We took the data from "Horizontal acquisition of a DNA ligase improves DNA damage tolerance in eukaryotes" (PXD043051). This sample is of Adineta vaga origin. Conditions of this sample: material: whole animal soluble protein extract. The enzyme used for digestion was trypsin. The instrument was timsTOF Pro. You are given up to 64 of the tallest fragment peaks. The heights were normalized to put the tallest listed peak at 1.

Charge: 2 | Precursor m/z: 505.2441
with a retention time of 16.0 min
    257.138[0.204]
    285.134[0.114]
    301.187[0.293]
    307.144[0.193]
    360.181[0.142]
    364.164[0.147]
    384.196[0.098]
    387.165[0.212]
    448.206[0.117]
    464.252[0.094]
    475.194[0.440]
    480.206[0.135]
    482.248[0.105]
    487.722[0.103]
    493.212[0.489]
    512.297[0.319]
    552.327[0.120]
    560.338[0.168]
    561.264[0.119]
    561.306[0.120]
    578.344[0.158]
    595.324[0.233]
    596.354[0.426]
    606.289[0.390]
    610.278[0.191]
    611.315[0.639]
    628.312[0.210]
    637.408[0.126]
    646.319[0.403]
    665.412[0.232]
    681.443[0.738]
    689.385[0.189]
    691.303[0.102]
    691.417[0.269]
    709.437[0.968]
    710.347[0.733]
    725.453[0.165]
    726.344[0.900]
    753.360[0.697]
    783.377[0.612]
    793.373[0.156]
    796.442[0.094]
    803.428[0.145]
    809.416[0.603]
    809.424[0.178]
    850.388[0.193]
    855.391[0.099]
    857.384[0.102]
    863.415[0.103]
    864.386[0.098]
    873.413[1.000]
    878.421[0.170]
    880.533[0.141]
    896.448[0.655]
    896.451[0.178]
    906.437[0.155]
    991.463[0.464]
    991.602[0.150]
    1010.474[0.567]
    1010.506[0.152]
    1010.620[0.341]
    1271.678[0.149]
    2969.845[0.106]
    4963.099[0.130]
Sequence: QQFIEGC[+57.0215]K
Probability: 99%
Formula: C43H68N12O14S
Calculated monoisotopic mass: 1008.4699 Da
Share of listed intensity explained: 19%
From protein: EF-hand domain-containing protein (EDS130_LOCUS29307, A0A813RIJ1)
Location: 169-176
Order taken from the database: C7-K8
Peak identities:
    257.138[0.204] [n/a]
    285.134[0.114] [n/a]
    301.187[0.293] [n/a]
    307.144[0.193] [y2]
    360.181[0.142] [n/a]
    364.164[0.147] [y3]
    384.196[0.098] [n/a]
    387.165[0.212] [b3-17]
    448.206[0.117] [n/a]
    464.252[0.094] [n/a]
    475.194[0.440] [y4-18]
    480.206[0.135] [n/a]
    482.248[0.105] [n/a]
    487.722[0.103] [n/a]
    493.212[0.489] [y4]
    512.297[0.319] [n/a]
    552.327[0.120] [n/a]
    560.338[0.168] [n/a]
    561.264[0.119] [n/a]
    561.306[0.120] [n/a]
    578.344[0.158] [n/a]
    595.324[0.233] [n/a]
    596.354[0.426] [n/a]
    606.289[0.390] [y5]
    610.278[0.191] [n/a]
    611.315[0.639] [n/a]
    628.312[0.210] [b5-18]
    637.408[0.126] [n/a]
    646.319[0.403] [b5]
    665.412[0.232] [n/a]
    681.443[0.738] [n/a]
    689.385[0.189] [n/a]
    691.303[0.102] [n/a]
    691.417[0.269] [n/a]
    709.437[0.968] [n/a]
    710.347[0.733] [n/a]
    725.453[0.165] [n/a]
    726.344[0.900] [n/a]
    753.360[0.697] [y6]
    783.377[0.612] [n/a]
    793.373[0.156] [n/a]
    796.442[0.094] [n/a]
    803.428[0.145] [n/a]
    809.416[0.603] [n/a]
    809.424[0.178] [n/a]
    850.388[0.193] [n/a]
    855.391[0.099] [n/a]
    857.384[0.102] [n/a]
    863.415[0.103] [y7-18]
    864.386[0.098] [y7-17]
    873.413[1.000] [n/a]
    878.421[0.170] [n/a]
    880.533[0.141] [n/a]
    896.448[0.655] [n/a]
    896.451[0.178] [n/a]
    906.437[0.155] [n/a]
    991.463[0.464] [n/a]
    991.602[0.150] [n/a]
    1010.474[0.567] [n/a]
    1010.506[0.152] [n/a]
    1010.620[0.341] [n/a]
    1271.678[0.149] [n/a]
    2969.845[0.106] [n/a]
    4963.099[0.130] [n/a]